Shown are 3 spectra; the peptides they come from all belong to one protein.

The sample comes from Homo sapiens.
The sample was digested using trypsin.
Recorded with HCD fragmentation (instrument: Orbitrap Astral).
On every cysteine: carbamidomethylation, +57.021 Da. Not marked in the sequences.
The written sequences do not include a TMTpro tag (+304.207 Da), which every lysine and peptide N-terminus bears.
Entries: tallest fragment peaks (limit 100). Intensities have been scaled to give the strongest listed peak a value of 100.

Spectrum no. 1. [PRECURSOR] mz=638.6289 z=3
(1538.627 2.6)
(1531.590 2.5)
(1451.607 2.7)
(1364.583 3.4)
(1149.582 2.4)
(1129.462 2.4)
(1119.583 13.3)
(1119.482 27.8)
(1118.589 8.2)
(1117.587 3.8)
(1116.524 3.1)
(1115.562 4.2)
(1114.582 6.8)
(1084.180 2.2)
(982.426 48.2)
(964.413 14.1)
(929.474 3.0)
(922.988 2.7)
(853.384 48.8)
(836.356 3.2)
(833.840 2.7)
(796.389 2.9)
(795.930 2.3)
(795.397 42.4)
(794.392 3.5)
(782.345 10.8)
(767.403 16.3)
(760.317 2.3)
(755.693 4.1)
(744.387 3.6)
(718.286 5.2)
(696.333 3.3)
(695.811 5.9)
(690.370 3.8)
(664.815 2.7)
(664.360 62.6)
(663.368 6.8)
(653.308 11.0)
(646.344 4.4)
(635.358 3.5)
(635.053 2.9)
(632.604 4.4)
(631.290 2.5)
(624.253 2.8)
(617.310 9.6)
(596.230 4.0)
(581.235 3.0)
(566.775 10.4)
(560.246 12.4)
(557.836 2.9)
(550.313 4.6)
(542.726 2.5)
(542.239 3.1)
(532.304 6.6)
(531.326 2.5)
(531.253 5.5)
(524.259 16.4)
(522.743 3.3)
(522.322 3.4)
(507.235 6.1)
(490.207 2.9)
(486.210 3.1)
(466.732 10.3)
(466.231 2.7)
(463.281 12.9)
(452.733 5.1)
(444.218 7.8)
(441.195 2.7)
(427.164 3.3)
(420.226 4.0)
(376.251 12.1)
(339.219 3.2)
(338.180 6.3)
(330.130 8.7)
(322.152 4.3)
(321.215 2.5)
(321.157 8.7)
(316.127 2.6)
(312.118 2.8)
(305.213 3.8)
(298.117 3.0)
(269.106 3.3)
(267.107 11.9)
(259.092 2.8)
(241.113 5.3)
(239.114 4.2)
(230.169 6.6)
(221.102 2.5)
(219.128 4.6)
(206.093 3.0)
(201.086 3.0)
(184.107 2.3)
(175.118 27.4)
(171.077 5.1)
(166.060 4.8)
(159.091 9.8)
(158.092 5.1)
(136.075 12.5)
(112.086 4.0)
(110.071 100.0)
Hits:
- ASSNMHEAEEWYR: 0.99
Ion assignments: y1 at 175.118; y2 at 338.180; y3 at 524.259; y4 at 653.308; y5 at 782.345; y6 at 853.384; y7 at 982.426; y8 at 1119.482; y8++ at 560.246; y10 at 1364.583; y11 at 1451.607; y12 at 1538.627; b1 at 376.251; b2 at 463.281; b3 at 550.313; b4 at 664.360; b5 at 795.397; b6++ at 466.732; b7++ at 531.253; b8++ at 566.775; b9++ at 631.290; b10++ at 695.811; y1-NH3 at 158.092; y2-NH3 at 321.157; y3-NH3 at 507.235; y6-NH3 at 836.356; y7-H2O at 964.413; b3-H2O at 532.304; b4-H2O at 646.344; b7-NH3++ at 522.743; a3 at 522.322; a5 at 767.403; EA internal at 201.086; HE-CO internal at 239.114; MH-CO internal at 241.113; EE internal at 259.092; HE internal at 267.107; MH internal at 269.106; EW-H2O internal at 298.117; EAE-H2O internal at 312.118; EW internal at 316.127; EAE internal at 330.130; imm(H) at 110.071; imm(R-NH3) at 112.086; imm(Y) at 136.075; imm(W) at 159.091; cleaved tag at 305.213

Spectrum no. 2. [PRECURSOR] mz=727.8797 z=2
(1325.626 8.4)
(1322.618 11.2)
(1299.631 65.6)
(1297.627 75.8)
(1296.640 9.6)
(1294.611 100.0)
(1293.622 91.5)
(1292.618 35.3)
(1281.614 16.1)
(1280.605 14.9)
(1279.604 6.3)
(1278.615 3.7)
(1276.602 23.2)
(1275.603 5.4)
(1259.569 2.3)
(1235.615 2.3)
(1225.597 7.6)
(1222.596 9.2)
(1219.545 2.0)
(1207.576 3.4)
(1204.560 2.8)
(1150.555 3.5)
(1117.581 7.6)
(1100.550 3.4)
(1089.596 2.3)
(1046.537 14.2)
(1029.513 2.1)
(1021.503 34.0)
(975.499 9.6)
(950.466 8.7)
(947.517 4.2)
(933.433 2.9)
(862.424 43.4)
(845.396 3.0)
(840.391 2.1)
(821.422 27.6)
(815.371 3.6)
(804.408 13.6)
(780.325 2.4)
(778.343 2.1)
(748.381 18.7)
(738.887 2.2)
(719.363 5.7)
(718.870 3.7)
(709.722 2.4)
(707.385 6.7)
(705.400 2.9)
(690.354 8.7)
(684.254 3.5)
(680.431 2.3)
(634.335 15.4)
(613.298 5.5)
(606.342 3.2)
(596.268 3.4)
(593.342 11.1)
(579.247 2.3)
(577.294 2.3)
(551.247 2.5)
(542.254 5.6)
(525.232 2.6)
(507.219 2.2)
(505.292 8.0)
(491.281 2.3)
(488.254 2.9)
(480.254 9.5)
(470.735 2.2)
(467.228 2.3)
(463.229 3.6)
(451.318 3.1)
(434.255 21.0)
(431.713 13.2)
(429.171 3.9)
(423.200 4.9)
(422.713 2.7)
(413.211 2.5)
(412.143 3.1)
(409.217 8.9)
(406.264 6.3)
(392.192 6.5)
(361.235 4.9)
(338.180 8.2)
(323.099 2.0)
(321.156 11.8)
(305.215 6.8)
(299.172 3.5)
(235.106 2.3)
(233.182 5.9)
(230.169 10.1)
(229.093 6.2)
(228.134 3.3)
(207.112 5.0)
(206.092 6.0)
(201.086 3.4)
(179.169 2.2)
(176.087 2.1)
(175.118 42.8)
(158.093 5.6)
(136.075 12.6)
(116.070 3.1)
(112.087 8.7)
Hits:
- EAENNLAAYR: 0.99
Ion assignments: y1 at 175.118; y2 at 338.180; y3 at 409.217; y4 at 480.254; y5 at 593.342; y6 at 707.385; y7 at 821.422; y8 at 950.466; y9 at 1021.503; b1 at 434.255; b2 at 505.292; b3 at 634.335; b4 at 748.381; b5 at 862.424; b6 at 975.499; b7 at 1046.537; b8 at 1117.581; y1-NH3 at 158.093; y2-NH3 at 321.156; y3-NH3 at 392.192; y4-NH3 at 463.229; y6-NH3 at 690.354; y7-NH3 at 804.408; y8-NH3 at 933.433; y8-NH3++ at 467.228; b5-NH3 at 845.396; b7-NH3 at 1029.513; b8-NH3 at 1100.550; a1 at 406.264; a3 at 606.342; prec-H2O++ at 718.870; prec-NH3++ at 719.363; NLA internal at 299.172; NNLA internal at 413.211; AENN internal at 429.171; imm(R-NH3) at 112.087; imm(Y) at 136.075; cleaved tag at 305.215

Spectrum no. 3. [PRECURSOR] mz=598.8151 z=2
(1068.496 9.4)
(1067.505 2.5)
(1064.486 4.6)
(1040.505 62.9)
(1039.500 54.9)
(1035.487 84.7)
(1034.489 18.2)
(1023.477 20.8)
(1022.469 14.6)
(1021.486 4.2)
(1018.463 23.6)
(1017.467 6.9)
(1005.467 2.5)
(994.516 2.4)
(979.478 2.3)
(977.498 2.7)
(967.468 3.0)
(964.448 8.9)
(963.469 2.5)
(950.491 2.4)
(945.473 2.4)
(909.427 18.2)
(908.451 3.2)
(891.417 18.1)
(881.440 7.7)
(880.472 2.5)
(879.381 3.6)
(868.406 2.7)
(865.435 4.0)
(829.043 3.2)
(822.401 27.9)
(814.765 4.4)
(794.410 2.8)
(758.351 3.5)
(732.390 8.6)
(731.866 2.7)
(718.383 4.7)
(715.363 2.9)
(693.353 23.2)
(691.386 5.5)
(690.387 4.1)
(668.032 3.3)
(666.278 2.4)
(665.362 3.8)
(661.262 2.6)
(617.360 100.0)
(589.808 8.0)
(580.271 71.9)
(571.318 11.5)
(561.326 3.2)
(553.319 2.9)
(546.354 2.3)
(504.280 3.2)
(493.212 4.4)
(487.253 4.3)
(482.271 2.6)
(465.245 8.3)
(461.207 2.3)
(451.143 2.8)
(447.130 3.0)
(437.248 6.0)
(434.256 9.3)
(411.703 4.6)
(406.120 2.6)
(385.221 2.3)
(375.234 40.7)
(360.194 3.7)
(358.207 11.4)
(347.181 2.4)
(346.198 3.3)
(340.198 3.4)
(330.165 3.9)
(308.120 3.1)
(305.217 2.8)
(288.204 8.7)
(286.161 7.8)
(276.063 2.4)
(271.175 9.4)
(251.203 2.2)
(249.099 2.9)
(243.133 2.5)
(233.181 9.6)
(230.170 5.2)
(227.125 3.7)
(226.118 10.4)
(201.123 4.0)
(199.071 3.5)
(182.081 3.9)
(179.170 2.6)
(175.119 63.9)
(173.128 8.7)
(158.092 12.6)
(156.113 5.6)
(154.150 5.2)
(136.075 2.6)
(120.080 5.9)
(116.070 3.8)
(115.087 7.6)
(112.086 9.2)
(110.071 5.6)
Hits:
- CDLESLR: 0.99
Ion assignments: y1 at 175.119; y2 at 288.204; y3 at 375.234; y4 at 504.280; y5 at 617.360; y6 at 732.390; b1 at 465.245; b2 at 580.271; b3 at 693.353; b4 at 822.401; b5 at 909.427; y1-NH3 at 158.092; y2-NH3 at 271.175; y3-NH3 at 358.207; y4-NH3 at 487.253; y6-NH3 at 715.363; b5-H2O at 891.417; a1 at 437.248; a3 at 665.362; a5 at 881.440; prec-H2O++ at 589.808; SL-CO internal at 173.128; SL internal at 201.123; LE internal at 243.133; LES internal at 330.165; imm(R-NH3) at 112.086; cleaved tag at 305.217

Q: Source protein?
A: Glial fibrillary acidic protein (GFAP, P14136).

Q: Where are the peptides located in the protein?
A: EAENNLAAYR (164-173), ASSNMHEAEEWYR (246-258), CDLESLR (294-300).

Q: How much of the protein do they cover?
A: 30 of 432 residues covered (7%).